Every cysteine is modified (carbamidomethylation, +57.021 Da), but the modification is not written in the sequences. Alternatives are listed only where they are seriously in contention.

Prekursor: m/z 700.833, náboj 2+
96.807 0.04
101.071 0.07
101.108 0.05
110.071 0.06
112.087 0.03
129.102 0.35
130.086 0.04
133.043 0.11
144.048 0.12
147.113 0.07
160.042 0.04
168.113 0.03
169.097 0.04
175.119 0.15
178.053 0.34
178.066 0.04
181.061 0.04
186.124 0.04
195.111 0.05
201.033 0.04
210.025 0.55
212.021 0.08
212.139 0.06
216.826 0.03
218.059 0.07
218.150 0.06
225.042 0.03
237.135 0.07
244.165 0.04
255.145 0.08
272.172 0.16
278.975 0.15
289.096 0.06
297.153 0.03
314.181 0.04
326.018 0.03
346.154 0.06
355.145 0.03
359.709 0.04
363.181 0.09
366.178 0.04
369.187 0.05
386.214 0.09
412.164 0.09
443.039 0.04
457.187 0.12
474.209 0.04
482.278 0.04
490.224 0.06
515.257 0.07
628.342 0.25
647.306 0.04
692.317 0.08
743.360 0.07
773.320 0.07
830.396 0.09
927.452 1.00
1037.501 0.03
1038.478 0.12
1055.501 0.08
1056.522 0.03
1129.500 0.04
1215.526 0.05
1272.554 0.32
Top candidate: KGCQPSDIENPR 99%
Theoretical neutral mass: 1399.6514 Da
Matched intensity: 56%
Backbone bonds with an ion: 11 of 11
Protein: Integrin beta (Itgb1, A0ABK0LKB1)
Position in protein: 73-84
Taxon: Rattus norvegicus
Neutral mass: 1399.651 Da
Stretches of unproven order: none
Peak labels: 175.119 is y1, 272.172 is y2, 386.214 is y3, 515.257 is y4, 628.342 is y5, 743.360 is y6, 830.396 is y7, 927.452 is y8, 1055.501 is y9, 1215.526 is y10, 1272.554 is y11, 186.124 is b2, 346.154 is b3, 474.209 is b4, 773.320 is b7, 1129.500 is b10, 255.145 is y2-NH3, 369.187 is y3-NH3, 363.181 is y6-H2O²⁺, 1037.501 is y9-H2O, 1038.478 is y9-NH3, 168.113 is b2-H2O, 169.097 is b2-NH3, 457.187 is b4-NH3, 101.108 is a1, 692.317 is precursor-NH3²⁺, 218.059 is int. GC, 289.096 is int. CQ, 101.071 is imm(Q), 112.087 is imm(R-NH3), 133.043 is imm(C(cam))

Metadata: The sample was obtained from Rattus norvegicus. Sample details: material: bone marrow mesenchymal stem cells (lysate); pull-down: IgG control; extract: immunoprecipitate. Digestion: trypsin. Data were collected on Q Exactive. Where isotope peaks gave a fragment's charge, it was converted to its singly charged m/z.